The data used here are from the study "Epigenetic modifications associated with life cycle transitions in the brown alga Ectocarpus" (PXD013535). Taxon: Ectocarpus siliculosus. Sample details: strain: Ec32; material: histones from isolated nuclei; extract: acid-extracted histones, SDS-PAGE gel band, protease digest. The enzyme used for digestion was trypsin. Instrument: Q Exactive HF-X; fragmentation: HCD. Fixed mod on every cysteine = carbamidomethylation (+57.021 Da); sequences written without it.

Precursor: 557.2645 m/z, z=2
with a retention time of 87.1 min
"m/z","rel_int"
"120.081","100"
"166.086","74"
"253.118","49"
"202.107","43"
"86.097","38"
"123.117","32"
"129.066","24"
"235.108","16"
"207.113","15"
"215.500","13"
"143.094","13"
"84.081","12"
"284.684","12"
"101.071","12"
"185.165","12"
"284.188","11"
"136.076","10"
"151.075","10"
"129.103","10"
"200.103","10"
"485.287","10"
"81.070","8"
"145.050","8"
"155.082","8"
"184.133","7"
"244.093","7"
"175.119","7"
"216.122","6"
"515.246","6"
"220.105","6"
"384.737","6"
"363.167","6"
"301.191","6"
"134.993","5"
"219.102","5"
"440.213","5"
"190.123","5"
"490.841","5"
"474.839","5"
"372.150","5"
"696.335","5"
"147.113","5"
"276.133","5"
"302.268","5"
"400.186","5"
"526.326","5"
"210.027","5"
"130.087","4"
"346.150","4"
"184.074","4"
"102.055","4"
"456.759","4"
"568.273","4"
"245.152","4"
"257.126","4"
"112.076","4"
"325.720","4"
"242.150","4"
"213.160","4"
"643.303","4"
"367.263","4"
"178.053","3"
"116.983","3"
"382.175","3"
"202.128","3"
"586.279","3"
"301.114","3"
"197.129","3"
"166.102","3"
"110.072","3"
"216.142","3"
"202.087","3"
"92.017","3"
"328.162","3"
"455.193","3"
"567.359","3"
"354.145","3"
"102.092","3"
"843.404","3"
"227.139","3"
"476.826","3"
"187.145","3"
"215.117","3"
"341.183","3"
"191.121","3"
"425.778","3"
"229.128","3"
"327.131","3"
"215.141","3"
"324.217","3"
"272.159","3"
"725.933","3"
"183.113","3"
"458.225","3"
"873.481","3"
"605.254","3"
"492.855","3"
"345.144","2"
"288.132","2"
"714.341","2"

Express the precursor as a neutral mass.
Take the m/z, subtract 1.00728, multiply what remains by 2, and you get 1112.514 Da.

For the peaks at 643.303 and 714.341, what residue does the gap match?
The two peaks differ by 71.038; this matches alanine (A), residue mass 71.037.

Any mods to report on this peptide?
The answer is no.

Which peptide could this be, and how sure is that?
GAAGDTLGAFSF
Assignment confidence: 99%
Runners-up: none

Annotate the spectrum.
  86.10 L/I immonium
  101.07 a2
  120.08 F immonium
  129.07 b2
  166.09 y1
  187.15 internal TL-CO
  197.13 internal TL-H2O
  200.10 b3
  215.14 internal TL
  229.13 a4
  235.11 y2-H2O
  242.15 internal LGA
  244.09 internal AGD
  253.12 y2
  257.13 b4
  272.16 internal TLG
  276.13 internal GAF
  354.15 b5-H2O
  363.17 internal GAFS
  372.15 b5
  382.18 y3-H2O
  400.19 y3
  455.19 b6-H2O
  568.27 b7-H2O
  586.28 b7
  643.30 b8
  696.34 b9-H2O
  714.34 b9
  843.40 b10-H2O

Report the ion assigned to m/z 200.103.
That's b3 at m/z 200.103, in other words the first 3 residues (GAA), charge 1+.

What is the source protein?
Importin subunit alpha (Esi_0254_0021, D8LJF5), residues 53 to 64.